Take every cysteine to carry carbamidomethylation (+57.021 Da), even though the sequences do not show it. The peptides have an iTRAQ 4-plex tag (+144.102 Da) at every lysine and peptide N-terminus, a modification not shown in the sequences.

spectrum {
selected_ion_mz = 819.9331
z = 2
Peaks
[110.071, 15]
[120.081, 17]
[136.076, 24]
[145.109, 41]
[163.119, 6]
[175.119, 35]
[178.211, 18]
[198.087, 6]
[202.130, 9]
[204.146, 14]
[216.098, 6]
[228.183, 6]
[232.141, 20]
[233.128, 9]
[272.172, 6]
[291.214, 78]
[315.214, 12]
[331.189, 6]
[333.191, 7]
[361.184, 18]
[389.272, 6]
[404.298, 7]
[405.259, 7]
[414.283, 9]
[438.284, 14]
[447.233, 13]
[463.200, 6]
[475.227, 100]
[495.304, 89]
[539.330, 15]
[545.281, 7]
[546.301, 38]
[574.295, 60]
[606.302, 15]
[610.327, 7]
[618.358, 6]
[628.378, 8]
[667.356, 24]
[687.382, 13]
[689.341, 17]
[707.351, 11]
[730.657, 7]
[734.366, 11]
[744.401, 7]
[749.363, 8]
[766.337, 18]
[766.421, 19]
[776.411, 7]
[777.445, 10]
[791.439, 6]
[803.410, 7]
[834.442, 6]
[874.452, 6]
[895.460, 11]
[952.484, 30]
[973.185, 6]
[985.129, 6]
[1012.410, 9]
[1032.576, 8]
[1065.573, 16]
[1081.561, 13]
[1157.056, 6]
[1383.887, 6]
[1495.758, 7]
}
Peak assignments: y1 = 291.214 | y2 = 438.284 | y3 = 495.304 | y4 = 610.327 | y5 = 667.356 | y6 = 766.421 | y7 = 895.460 | y8 = 952.484 | y9 = 1065.573 | b1 = 232.141 | b2 = 361.184 | b3 = 475.227 | b4 = 574.295 | b5 = 687.382 | b6 = 744.401 | a1 = 204.146 | a2 = 333.191 | a3 = 447.233 | a4 = 546.301 | F immonium = 120.081 | cleaved tag = 145.109
Best hit: SENVLGEVGDGFK - 99%
Modifications: only the fixed ones; Calculated mass: 1637.8504 Da; Error: +0.7 ppm; Backbone bonds with an ion: 12 of 12; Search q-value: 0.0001; Protein match: Very long-chain specific acyl-CoA dehydrogenase, mitochondrial (Acadvl, P50544); Order taken from the database: none

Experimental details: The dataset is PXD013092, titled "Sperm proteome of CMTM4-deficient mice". Sample from Mus musculus. Recorded for this sample: material: sperm; itraq mix: Cmtm4 knockout and wild type. Protein cleavage by trypsin. Instrument of acquisition: Q Exactive.